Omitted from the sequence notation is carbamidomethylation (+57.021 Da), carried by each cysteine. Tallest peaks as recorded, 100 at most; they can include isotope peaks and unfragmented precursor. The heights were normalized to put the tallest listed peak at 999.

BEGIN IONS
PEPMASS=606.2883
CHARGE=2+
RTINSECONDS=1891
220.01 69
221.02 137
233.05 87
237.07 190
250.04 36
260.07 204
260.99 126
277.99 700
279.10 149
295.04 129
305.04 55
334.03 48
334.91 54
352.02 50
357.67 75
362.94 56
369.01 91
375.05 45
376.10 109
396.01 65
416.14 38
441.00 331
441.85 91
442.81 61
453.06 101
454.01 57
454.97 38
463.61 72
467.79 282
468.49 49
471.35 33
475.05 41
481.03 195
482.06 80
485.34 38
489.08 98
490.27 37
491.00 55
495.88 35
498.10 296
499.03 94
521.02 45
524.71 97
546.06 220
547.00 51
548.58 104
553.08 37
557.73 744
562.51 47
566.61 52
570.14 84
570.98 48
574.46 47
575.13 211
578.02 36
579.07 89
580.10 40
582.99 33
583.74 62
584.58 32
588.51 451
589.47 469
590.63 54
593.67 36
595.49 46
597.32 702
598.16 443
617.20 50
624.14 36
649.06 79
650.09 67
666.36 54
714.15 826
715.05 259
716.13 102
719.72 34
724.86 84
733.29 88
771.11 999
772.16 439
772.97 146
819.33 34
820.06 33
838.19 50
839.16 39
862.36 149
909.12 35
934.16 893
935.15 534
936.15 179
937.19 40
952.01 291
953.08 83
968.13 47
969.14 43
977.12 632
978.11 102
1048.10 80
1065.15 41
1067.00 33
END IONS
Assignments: 260.07 is y2 | 375.05 is y3 | 489.08 is y4 | 546.06 is y5 | 617.20 is y6 | 714.15 is y7 | 771.11 is y8 | 934.16 is y9 | 467.79 is y9(2+) | 524.71 is y10(2+) | 277.99 is b2 | 441.00 is b3 | 498.10 is b4 | 952.01 is b9 | 1065.15 is b10 | 481.03 is b4-NH3 | 578.02 is b5-NH3 | 649.06 is b6-NH3 | 820.06 is b8-NH3 | 250.04 is a2 | 1048.10 is y10 or b10-NH3 | 597.32 is p-H2O(2+) | 441.85 is b3 13C | 482.06 is b4-NH3 13C | 490.27 is y4 13C | 499.03 is b4 13C | 547.00 is y5 13C | 715.05 is y7 13C | 772.16 is y8 13C | 935.15 is y9 13C | 953.08 is b9 13C
Best candidate: YNYGPAGNDIK
Reliability: 0.99
Modifications: none
Chemical formula: C54H78N14O18
Mass error: +0.2 ppm
Bond coverage: 10 of 10
Precursor neutral mass: 1210.562 Da
Residues whose order the peaks leave open: none

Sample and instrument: The proteins were cleaved with trypsin. Peptide fragmentation: CID. Fragment m/z values are accurate only to about 0.5.